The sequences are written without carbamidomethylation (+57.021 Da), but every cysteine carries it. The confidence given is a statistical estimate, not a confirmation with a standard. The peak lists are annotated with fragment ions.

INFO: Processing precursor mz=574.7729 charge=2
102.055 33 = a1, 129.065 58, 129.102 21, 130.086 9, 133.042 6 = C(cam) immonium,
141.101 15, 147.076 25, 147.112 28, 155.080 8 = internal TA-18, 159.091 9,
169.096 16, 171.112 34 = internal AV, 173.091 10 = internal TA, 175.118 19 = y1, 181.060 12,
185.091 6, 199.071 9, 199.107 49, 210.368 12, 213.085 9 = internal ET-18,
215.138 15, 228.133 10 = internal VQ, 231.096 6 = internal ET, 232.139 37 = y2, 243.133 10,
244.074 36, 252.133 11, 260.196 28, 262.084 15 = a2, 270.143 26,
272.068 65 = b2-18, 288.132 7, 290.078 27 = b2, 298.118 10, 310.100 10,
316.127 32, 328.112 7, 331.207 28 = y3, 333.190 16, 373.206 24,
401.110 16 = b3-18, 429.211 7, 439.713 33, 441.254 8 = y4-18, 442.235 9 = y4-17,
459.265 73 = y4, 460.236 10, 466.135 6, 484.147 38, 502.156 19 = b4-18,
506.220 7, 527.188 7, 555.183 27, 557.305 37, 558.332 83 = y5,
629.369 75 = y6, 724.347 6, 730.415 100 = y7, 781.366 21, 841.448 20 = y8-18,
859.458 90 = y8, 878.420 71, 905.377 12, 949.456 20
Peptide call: ECETAVQVGR
How sure: confident
Modifications: only the fixed ones
Formula: C45H77N15O18S
Theoretical neutral mass: 1147.5292 Da
Explained intensity: 50%
Backbone bonds with an ion: 8 of 9
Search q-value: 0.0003
From protein: Stress-induced-phosphoprotein 1 (LOC116296946, A0A6P8I070)
Residues: 291-300
Neutral mass: 1147.531 Da
Order not shown by the fragments: E1-C2
Likely interfering peptide: TPAPGTYSPEK/2 at m/z 574.29, with y1 147.112, b2 199.107, b3 270.143, y3 373.206, y4 460.236, y6 724.347, y7 781.366, y8 878.420, y9 949.456

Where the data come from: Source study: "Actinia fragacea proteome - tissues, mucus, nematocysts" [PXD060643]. Sample origin: Actinia fragacea. The sample: extract: SDT buffer protein extract, trypsin digest. Protein cleavage by trypsin. Data acquired on Q Exactive HF.